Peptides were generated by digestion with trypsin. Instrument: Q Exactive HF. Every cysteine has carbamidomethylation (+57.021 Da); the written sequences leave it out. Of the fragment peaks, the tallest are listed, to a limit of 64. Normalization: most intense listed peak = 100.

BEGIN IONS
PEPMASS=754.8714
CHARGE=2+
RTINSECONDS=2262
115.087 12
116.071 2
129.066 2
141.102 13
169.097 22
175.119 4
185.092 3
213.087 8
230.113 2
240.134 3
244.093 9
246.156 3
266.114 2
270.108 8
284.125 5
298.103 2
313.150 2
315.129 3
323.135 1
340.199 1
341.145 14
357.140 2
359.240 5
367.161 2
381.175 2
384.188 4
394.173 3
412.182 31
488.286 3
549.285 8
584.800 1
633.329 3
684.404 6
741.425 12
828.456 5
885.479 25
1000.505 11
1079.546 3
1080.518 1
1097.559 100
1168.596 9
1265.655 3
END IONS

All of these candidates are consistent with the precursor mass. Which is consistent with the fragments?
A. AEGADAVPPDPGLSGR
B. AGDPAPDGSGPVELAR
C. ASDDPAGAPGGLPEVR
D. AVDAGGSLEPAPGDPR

Option B.

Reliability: very strong, 99%
Identified fragments:
129.066 → b2
141.102 → PA-CO internal
169.097 → PA internal
175.119 → y1
185.092 → DP-CO internal
213.087 → DP internal
244.093 → b3
246.156 → y2
270.108 → GDP internal
284.125 → DPA internal
313.150 → a4
323.135 → b4-H2O
341.145 → b4
357.140 → PDGS internal
359.240 → y3
381.175 → DPAP internal
384.188 → a5
394.173 → b5-H2O
412.182 → b5
488.286 → y4
549.285 → y11^2
584.800 → y12^2
633.329 → y13^2
684.404 → y6
741.425 → y7
828.456 → y8
885.479 → y9
1000.505 → y10
1079.546 → y11-H2O
1097.559 → y11
1168.596 → y12
1265.655 → y13